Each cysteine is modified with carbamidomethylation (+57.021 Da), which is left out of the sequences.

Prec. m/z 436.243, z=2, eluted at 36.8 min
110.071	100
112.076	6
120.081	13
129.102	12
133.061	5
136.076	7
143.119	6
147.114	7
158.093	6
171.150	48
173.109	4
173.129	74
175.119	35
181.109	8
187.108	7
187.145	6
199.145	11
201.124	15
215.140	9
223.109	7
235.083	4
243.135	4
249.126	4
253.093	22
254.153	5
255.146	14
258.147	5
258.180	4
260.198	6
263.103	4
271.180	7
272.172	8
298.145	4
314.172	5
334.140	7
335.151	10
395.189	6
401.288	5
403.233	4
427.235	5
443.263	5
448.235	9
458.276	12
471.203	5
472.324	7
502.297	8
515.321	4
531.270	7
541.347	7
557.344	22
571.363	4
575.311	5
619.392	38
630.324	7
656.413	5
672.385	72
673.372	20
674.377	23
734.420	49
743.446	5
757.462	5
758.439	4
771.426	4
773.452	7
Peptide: HDFAIIR
Conf.: almost certain, 99%
Lower-ranked matches: none close
Calculated monoisotopic mass: 870.4712 Da
Matched intensity: 35%
Bond coverage: 5 of 6
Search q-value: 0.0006
Protein match: 2-oxoadipate dehydrogenase complex component E1 (DHTKD1, Q96HY7)
Position in protein: 828-834
Precursor neutral mass: 870.471 Da
Order not fixed by the main ion series: none
Ions assigned: imm H = 110.071, imm F = 120.081, y1-NH3 = 158.093, y1 = 175.119, b2-H2O = 235.083, b2 = 253.093, y2-NH3 = 271.180, internal-DFA = 334.140, y3 = 401.288, prec-H2O++ = 427.235, b4 = 471.203, y4 = 472.324, y5 = 619.392, y6 = 734.420

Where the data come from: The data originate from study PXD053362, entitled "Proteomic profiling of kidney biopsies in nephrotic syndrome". The sample material stems from Homo sapiens. Sample conditions: material: laser-microdissected kidney biopsy tissue (FFPE); clinical group: idiopathic nephrotic syndrome. The digestion used trypsin. Acquired on Orbitrap Exploris 480 with HCD.